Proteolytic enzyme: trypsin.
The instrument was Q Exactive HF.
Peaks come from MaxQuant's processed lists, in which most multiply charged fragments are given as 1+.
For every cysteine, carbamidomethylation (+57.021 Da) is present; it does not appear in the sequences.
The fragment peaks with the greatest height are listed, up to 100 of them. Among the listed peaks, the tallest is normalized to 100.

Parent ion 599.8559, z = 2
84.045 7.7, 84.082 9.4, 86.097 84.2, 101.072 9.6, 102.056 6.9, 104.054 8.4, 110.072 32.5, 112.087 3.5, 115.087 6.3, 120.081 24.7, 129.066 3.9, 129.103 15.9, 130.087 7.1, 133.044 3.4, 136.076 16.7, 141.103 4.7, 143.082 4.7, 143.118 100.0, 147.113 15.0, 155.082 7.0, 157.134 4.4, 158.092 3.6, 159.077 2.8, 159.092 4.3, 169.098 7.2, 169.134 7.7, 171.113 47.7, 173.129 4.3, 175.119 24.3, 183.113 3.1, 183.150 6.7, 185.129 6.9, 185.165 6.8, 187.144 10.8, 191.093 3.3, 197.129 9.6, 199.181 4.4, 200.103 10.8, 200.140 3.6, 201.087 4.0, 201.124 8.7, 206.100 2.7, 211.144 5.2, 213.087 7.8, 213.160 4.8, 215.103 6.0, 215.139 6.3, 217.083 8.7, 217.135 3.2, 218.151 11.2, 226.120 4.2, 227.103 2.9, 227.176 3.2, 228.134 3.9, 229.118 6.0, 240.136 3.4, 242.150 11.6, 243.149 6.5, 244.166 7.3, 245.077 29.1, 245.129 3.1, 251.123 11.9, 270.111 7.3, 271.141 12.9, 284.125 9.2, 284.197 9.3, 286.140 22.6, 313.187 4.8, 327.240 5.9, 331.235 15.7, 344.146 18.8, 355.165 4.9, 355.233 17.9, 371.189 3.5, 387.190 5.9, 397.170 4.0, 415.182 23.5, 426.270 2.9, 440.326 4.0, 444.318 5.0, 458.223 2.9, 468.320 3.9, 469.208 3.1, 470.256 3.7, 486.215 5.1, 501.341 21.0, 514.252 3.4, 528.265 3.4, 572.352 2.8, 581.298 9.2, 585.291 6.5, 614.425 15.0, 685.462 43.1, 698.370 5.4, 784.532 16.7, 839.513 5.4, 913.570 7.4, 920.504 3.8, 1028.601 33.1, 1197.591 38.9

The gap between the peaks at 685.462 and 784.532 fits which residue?
A difference of 99.070 is observed; it matches valine (V), residue mass 99.068.

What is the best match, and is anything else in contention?
AVDEVALGLLAK
Conf.: 99%
Alternative assignments: n/a

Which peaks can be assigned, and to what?
147.113 = y1, 218.151 = y2, 331.235 = y3, 444.318 = y4, 501.341 = y5, 614.425 = y6, 685.462 = y7, 784.532 = y8, 913.570 = y9, 1028.601 = y10, 171.113 = b2, 286.140 = b3, 415.182 = b4, 514.252 = b5, 585.291 = b6, 698.370 = b7, 129.103 = y1-H2O, 130.087 = y1-NH3, 200.140 = y2-H2O, 201.124 = y2-NH3, 397.170 = b4-H2O, 143.118 = a2, 387.190 = a4, 157.134 = internal AL-CO, 185.129 = internal AL, 199.181 = internal LL-CO, 215.103 = internal VD, 217.083 = internal DE-CO, 227.176 = internal LL, 229.118 = internal EV, 242.150 = internal ALG, 245.077 = internal DE, 284.197 = internal VAL, 344.146 = internal VDE, 355.233 = internal ALGL, 84.045 = imm E-H2O, 84.082 = imm K-NH3, 86.097 = imm L/I, 102.056 = imm E

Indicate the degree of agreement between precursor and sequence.
Using the theoretical m/z of 599.8557, one obtains an error of +0.3 ppm.

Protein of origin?
Long-chain-fatty-acid--CoA ligase (fadD, A0ABY3YXM3), residues 74 to 85.

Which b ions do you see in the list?
b2, b3, b4, b5, b6 and b7.

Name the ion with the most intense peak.
m/z 143.118 represents a2, namely the first 2 residues (AV), charge 1+, minus CO.